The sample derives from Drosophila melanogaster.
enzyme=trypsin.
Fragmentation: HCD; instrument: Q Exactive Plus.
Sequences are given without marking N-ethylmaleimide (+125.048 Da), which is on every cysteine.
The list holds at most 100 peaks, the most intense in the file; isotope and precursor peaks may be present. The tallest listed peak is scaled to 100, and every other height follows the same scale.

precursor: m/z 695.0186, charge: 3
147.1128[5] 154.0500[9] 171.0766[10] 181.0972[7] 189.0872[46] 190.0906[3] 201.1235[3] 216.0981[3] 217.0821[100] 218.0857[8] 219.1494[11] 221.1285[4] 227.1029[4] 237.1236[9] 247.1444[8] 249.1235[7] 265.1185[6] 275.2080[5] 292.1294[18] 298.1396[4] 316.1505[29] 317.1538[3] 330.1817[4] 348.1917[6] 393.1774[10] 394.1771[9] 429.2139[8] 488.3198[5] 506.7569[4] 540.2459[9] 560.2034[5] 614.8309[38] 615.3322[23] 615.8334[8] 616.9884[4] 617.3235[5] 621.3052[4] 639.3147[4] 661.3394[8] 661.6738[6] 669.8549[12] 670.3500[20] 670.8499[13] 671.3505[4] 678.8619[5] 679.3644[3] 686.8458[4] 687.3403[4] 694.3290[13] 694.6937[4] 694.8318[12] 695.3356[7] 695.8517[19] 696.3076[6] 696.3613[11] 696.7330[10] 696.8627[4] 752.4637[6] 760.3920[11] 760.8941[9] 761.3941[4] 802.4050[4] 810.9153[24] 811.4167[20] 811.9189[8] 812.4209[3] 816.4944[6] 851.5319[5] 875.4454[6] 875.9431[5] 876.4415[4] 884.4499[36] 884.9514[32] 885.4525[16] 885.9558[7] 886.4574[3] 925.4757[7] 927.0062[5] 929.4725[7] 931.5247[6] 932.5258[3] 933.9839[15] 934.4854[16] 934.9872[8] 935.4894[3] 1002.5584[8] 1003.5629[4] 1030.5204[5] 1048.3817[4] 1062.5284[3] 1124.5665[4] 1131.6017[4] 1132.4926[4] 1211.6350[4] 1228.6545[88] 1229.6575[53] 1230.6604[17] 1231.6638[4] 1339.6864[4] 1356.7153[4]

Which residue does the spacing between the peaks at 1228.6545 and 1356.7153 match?
Gap of 128.0608 observed, consistent with residue mass 128.0586 for glutamine (Q).

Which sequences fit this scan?
SEVFTYQPEADNTLNVKK
Est. probability: 0.99

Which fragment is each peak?
147.11 is y1, 189.09 is a2, 190.09 is a2 iso1, 216.10 is internal NT, 217.08 is b2, 218.09 is b2 iso1, 219.15 is internal VF-28, 221.13 is internal FT-28, 227.10 is internal PE, 237.12 is internal TY-28, 247.14 is internal VF, 249.12 is internal FT, 265.12 is internal TY, 275.21 is y2, 292.13 is internal YQ, 298.14 is b3-18, 316.15 is b3, 317.15 is b3 iso1, 330.18 is internal VFT-18, 348.19 is internal VFT, 393.18 is internal TYQ, 488.32 is y4, 540.25 is internal FTYQ, 614.83 is y11^2, 615.33 is y11^2 iso1, 615.83 is y11^2 iso2, 669.85 is y12-18^2, 670.35 is y12-17^2, 670.85 is y12-17^2 iso1, 671.35 is y12-17^2 iso2, 678.86 is y12^2, 679.36 is y12^2 iso1, 760.39 is y13^2, 760.89 is y13^2 iso1, 761.39 is y13^2 iso2, 802.41 is y14-17^2, 810.92 is y14^2, 811.42 is y14^2 iso1, 811.92 is y14^2 iso2, 812.42 is y14^2 iso3, 816.49 is y7, 875.45 is y15-18^2, 875.94 is y15-18^2 iso1, 876.44 is y15-18^2 iso2, 884.45 is y15^2, 884.95 is y15^2 iso1, 885.45 is y15^2 iso2, 885.96 is y15^2 iso3, 925.48 is y16-17^2, 931.52 is y8, 932.53 is y8 iso1, 933.98 is y16^2, 934.49 is y16^2 iso1, 934.99 is y16^2 iso2, 935.49 is y16^2 iso3, 1002.56 is y9, 1003.56 is y9 iso1, 1131.60 is y10, 1211.64 is y11-17, 1228.65 is y11, 1229.66 is y11 iso1, 1230.66 is y11 iso2, 1231.66 is y11 iso3, 1339.69 is y12-17, 1356.72 is y12

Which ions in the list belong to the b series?
b2 and b3.

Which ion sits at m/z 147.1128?
m/z 147.1128 represents y1, namely the last residue (K), charge 1+.